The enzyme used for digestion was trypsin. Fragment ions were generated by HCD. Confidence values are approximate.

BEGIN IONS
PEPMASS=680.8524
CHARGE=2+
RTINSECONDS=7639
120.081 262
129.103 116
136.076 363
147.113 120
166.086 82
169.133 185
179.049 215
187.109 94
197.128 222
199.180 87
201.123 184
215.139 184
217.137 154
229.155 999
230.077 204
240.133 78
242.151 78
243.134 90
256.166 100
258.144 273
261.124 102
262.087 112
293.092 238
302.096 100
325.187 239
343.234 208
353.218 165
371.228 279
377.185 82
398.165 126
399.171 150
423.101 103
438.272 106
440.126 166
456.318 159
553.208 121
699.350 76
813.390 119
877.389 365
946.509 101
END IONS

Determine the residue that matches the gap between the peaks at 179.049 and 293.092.
A difference of 114.043 is observed; it matches asparagine (N), residue mass 114.043.

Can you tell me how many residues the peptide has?
Number of residues: 13.

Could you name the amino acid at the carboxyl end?
C (cysteine).

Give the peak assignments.
179.049 is y1 +C[Carbamidomethyl]; 293.092 is y2 +N; 440.126 is y3 +M[Oxidation]; 553.208 is y4 +I; 877.389 is y8; 201.123 is b2 +IS; 371.228 is b4 +LG; 423.101 is y3-NH3; 813.390 is y8-CH4SO; 353.218 is b4-H2O; 343.234 is a4; 240.133 is SLG-H2O internal; 242.151 is GAI internal; 258.144 is SLG internal; 325.187 is PVGA internal; 438.272 is PVGAI internal

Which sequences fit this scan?
ISLGLPVGAIM[Oxidation]NC[Carbamidomethyl], very high, 98%

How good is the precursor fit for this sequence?
The calculated m/z is 680.8518, so the error is +0.9 ppm.

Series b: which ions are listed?
b2 and b4.

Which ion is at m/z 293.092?
At m/z 293.092 the ion is y2, which denotes the last 2 residues (NC), charge 1+.